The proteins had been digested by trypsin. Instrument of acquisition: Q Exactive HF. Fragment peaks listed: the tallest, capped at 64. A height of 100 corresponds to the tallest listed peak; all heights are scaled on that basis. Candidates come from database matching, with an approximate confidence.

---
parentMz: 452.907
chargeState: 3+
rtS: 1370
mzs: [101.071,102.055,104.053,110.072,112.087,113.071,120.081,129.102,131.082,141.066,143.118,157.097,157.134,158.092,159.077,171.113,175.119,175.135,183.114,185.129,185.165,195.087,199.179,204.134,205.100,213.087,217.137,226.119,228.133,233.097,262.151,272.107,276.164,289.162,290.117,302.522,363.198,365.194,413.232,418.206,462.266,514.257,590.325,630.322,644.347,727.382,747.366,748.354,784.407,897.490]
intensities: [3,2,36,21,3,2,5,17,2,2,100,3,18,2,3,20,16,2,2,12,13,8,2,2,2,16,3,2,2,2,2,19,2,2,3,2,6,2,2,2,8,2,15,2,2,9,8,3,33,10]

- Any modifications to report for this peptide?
  No modification to report.

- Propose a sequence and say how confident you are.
  AVGTMLGHQVTSR, 99%

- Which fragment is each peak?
  y1 175.119 | y2 262.151 | y3 363.198 | y4 462.266 | y5 590.325 | y6 727.382 | y7 784.407 | y8 897.490 | b2 171.113 | b3 228.133 | b7 630.322 | y1-NH3 158.092 | a2 143.118 | int. VG-CO 129.102 | int. GT-CO 131.082 | int. GT-H2O 141.066 | int. VG 157.097 | int. GT 159.077 | int. GH 195.087 | int. TM-CO 205.100 | int. TM 233.097 | int. GTM-H2O 272.107 | int. GTM 290.117 | int. HQV 365.194 | Q immonium 101.071 | M immonium 104.053 | H immonium 110.072 | R-NH3 immonium 112.087

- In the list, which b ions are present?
  b2, b3 and b7.